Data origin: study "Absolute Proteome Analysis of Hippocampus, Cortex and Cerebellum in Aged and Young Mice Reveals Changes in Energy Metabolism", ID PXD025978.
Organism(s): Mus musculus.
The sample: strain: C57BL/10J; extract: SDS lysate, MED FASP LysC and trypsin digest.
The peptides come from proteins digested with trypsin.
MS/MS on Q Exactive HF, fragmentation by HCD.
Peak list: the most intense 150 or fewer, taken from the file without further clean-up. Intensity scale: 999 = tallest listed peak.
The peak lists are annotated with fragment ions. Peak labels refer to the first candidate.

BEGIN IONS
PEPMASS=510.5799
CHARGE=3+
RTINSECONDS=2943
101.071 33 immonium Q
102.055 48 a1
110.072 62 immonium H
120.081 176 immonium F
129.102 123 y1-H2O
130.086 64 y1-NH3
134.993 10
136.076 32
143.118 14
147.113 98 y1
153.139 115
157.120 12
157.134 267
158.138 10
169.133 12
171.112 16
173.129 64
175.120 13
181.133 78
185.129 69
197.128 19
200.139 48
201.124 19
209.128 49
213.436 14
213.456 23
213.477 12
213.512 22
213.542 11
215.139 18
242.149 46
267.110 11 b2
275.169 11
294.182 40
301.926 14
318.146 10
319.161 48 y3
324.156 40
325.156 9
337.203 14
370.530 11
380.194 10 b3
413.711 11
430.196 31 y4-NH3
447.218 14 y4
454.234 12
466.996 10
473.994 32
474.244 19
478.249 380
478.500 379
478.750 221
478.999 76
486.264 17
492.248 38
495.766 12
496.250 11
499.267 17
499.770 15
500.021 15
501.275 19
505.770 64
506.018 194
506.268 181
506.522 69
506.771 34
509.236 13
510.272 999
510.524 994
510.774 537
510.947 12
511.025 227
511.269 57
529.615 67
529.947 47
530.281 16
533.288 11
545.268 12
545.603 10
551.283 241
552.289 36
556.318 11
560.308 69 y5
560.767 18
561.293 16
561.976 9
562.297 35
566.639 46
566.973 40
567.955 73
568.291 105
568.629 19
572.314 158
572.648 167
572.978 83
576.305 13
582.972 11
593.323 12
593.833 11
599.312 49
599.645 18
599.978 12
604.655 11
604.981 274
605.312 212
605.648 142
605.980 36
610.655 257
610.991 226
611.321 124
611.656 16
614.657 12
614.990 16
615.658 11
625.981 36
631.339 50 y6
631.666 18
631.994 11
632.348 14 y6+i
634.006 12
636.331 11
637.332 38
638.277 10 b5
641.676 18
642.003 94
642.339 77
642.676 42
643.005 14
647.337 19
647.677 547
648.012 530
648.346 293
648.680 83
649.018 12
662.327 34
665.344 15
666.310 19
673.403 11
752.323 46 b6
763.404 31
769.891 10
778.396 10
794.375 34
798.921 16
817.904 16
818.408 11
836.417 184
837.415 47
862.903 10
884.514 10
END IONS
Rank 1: EHLEENFAIQGDK, 90%
Modified residues: none; Molecular formula: C66H100N18O24; Calculated mass: 1528.7158 Da; Precursor mass error: +1.4 ppm; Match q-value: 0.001; Protein: PH and SEC7 domain-containing protein 3 (Psd3, Q2PFD7); Residues: 385-397; Taxon: Mus musculus; Precursor neutral mass: 1528.718 Da; Order not fixed by the main ion series: E1-H2, G11-D12